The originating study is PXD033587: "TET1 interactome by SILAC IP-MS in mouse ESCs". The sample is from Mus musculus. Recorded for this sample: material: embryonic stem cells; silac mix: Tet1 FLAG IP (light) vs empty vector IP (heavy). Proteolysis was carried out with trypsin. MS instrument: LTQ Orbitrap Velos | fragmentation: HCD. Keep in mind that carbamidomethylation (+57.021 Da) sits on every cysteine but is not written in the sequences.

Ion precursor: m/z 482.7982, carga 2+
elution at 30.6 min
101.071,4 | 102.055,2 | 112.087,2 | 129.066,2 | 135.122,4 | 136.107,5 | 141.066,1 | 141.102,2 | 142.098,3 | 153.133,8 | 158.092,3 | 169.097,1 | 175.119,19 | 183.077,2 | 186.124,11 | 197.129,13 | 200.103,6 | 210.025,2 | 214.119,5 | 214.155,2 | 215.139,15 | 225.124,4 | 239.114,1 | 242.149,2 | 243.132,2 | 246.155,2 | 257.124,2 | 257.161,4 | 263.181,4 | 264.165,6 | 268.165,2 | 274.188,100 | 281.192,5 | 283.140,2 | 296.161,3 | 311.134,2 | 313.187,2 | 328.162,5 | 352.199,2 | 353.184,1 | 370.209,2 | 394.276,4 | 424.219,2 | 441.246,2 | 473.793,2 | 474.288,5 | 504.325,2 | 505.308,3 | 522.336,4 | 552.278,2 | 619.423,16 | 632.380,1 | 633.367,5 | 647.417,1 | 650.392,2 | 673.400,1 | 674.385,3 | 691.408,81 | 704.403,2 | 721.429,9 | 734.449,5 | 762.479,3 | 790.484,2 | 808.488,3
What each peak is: y1+ = 175.12, y2+ = 274.19, b5+ = 691.41, b6+ = 790.48, y1-NH3+ = 158.09, y2-NH3+ = 257.16, b5-H2O+ = 673.40, b5-NH3+ = 674.39, a1+ = 101.07, a6+ = 762.48, prec-H2O++ = 473.79, prec-NH3++ = 474.29, immonium R-NH3 = 112.09
Top candidate: QRHIRVR - 0.40; or something else - 0.60
Neutral mass: 963.582 Da